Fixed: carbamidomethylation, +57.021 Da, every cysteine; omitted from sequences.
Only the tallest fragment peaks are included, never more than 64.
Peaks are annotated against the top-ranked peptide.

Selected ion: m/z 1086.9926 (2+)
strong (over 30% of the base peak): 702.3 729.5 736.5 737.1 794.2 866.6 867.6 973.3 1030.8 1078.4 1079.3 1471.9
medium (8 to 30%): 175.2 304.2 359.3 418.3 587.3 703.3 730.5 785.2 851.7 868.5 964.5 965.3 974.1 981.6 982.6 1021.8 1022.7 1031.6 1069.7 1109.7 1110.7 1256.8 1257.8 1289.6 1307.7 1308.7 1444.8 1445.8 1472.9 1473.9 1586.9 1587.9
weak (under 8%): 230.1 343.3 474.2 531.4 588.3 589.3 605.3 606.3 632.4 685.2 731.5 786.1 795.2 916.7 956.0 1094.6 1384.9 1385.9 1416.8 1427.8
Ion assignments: {"866.6": "y7", "729.5": "y6", "1078.4": "precursor-H2O++", "794.2": "y13++", "973.3": "y16++", "867.6": "y7 iso1", "736.5": "y12++", "1030.8": "y17++", "702.3": "b6", "1471.9": "y12", "730.5": "y6 iso1", "1472.9": "y12 iso1", "981.6": "y8", "175.2": "y1", "1307.7": "b11", "1109.7": "y9", "982.6": "y8 iso1", "1444.8": "b12", "1256.8": "y10", "851.7": "y14++", "1586.9": "y13", "587.3": "b5", "304.2": "y2", "964.5": "y8-NH3", "785.2": "y13-H2O++", "1587.9": "y13 iso1", "1110.7": "y9 iso1", "1308.7": "b11 iso1", "418.3": "y3", "703.3": "b6 iso1", "1445.8": "b12 iso1", "1021.8": "y17-H2O++", "1257.8": "y10 iso1", "1289.6": "b11-H2O", "531.4": "y4", "685.2": "b6-NH3", "1427.8": "b12-NH3", "343.3": "b3", "1416.8": "a12", "1384.9": "y11", "632.4": "y5", "1385.9": "y11 iso1"}
Proposed sequence: IN(deam)NEDN(deam)SQFKDHPTLNER (moderate); else INN(deam)EDN(deam)SQFKDHPTLNER (very low)
From protein: Serine/threonine-protein kinase tousled-like 1 (TLK1, Q9UKI8); Position in protein: 438-455; Species: Homo sapiens

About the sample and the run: Biological source: Homo sapiens. The enzyme used for digestion was trypsin. MS/MS acquired on Orbitrap Fusion Lumos. Fragment masses are of low resolution, good to about 0.5 m/z.